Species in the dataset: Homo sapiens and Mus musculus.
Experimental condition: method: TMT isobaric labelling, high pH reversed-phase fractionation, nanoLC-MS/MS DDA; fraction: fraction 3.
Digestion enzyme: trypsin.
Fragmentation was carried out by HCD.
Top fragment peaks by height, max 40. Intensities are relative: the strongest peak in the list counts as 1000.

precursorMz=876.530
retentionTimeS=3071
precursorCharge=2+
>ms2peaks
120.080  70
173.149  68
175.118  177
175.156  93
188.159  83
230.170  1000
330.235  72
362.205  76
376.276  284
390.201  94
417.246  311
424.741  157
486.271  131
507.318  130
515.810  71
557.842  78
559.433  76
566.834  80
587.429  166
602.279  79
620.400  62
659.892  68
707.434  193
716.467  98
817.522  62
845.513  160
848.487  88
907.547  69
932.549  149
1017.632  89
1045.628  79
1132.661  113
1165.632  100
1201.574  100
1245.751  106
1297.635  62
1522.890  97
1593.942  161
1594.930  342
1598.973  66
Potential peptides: {"[TMT6plex]-K[TMT6plex]EESISLMK[TMT6plex]": 0.99}
Chemical formula: C69[13C]12H141N14[15N]3O22S
Calculated mass: 1751.0471 Da
Explained intensity: 54%
Bond coverage: 8 of 8
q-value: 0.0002
Residues whose order the peaks leave open: none
Matched peaks:
whole tag: 230.17
y1: 376.28
y2: 507.32
a1: 559.43
b6++: 566.83
b1: 587.43
y3: 620.40
y4: 707.43
b2: 716.47
a3: 817.52
b3: 845.51
y6: 907.55
b4: 932.55
a5: 1017.63
b5: 1045.63
b6: 1132.66
y8: 1165.63
b7: 1245.75